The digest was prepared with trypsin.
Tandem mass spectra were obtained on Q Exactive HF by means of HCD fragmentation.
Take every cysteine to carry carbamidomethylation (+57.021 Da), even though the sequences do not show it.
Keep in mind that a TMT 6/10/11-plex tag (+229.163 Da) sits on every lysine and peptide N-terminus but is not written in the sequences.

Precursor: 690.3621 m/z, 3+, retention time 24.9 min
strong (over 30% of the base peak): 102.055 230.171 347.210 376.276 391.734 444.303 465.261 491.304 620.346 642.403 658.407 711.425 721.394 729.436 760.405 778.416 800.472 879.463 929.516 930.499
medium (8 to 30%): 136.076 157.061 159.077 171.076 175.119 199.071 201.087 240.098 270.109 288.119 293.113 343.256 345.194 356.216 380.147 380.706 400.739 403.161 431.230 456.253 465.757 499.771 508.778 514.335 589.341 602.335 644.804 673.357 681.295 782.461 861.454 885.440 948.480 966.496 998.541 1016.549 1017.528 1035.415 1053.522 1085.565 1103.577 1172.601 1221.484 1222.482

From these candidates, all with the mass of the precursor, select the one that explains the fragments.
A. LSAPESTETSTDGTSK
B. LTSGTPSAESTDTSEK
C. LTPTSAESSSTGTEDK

Answer: C
The b and y ion matches total 2 for A, 3 for B and 16 for C.

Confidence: 99%
What each peak is: y1 (376.28), y2 (491.30), y3 (620.35), y4 (721.39), y5 (778.42), y6 (879.46), y7 (966.50), y8 (1053.52), b1 (343.26), b2 (444.30), b4 (642.40), b5 (729.44), b6 (800.47), b7 (929.52), b8 (1016.55), b9 (1103.58), y3-H2O (602.34), y5-H2O (760.41), y5-H2O++ (380.71), y6-H2O (861.45), y6-H2O++ (431.23), y7-H2O (948.48), b5-H2O (711.43), b6-H2O (782.46), b8-H2O (998.54), b9-H2O (1085.57), b10-H2O (1172.60), internal SA (159.08), internal AE (201.09), internal SAE-H2O (270.11), internal SAE (288.12), E immonium (102.06), cleaved tag (230.17)